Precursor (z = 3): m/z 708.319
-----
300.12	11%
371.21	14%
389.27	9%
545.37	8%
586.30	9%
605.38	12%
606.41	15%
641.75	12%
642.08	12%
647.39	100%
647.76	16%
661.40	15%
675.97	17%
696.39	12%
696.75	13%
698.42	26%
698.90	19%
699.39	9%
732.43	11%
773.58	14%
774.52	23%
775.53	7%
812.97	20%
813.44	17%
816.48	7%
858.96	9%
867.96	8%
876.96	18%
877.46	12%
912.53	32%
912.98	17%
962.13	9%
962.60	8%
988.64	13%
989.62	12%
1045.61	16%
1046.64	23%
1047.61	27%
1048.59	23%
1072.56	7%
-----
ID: [Carbamyl]-ANAAQSTADQAMSTANSANQK (40%)
Assignments: 389.27: y3 | 661.40: y6 | 732.43: y7 | 812.97: y16^2+ | 876.96: y17^2+ | 912.53: y18^2+ | 300.12: b3 | 371.21: b4 | 586.30: b6 | 1072.56: b11 | 696.75: b14^2+ | 816.48: y8-NH3 | 858.96: b18-H2O^2+ | 867.96: b18^2+ or y17-H2O^2+

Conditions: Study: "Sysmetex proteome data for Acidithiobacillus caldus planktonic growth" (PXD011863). The sample was obtained from Acidithiobacillus caldus. Sample details: material: planktonic cells. Protein digestion was performed with trypsin. The instrument used was LTQ Orbitrap Elite. MS2 resolution: low (0.5 m/z tolerance).